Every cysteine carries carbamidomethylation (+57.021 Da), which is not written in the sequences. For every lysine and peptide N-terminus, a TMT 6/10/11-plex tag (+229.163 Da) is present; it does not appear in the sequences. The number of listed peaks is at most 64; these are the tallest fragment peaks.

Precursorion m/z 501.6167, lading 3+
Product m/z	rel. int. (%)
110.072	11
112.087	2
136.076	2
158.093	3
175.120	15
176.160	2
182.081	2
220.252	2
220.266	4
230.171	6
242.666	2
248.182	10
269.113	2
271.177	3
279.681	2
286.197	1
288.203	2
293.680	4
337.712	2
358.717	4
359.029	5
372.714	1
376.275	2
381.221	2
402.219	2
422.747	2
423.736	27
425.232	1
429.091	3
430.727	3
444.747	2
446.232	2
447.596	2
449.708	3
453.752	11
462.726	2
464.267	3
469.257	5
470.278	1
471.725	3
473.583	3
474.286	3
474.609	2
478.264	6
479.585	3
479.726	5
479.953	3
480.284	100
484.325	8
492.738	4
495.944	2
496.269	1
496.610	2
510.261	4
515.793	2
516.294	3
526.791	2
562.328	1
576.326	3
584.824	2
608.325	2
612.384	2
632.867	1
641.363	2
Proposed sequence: RAEASM[Oxidation]QPVLR
Est. probability: 0.99
Also possible: none found
Formula: C60[13C]4H112N19[15N]O19S
Calculated monoisotopic mass: 1501.8238 Da
Bond coverage: 6 of 10
Order not shown by the fragments: R1-E3, A4-S5, P8-V9
Assignments: [(112.087, "R-NH3 immonium"), (158.093, "y1-NH3"), (175.120, "y1"), (230.171, "tag ion"), (242.666, "y4++"), (271.177, "y2-NH3"), (288.203, "y2"), (293.680, "b3++"), (372.714, "b5++"), (446.232, "b6++"), (480.284, "parent-CH4SO+++"), (484.325, "y4"), (495.944, "parent-NH3+++"), (510.261, "b7++"), (608.325, "b9++"), (612.384, "y5")]

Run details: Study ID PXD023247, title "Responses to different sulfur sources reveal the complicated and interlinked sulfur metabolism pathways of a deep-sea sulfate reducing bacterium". Species of origin: Oceanidesulfovibrio marinus. Recorded for this sample: run type: fraction series; strain: CS1; material: cells. Enzyme used for proteolysis: trypsin. Mass spectrometer: Q Exactive Plus. Fragmentation method: HCD.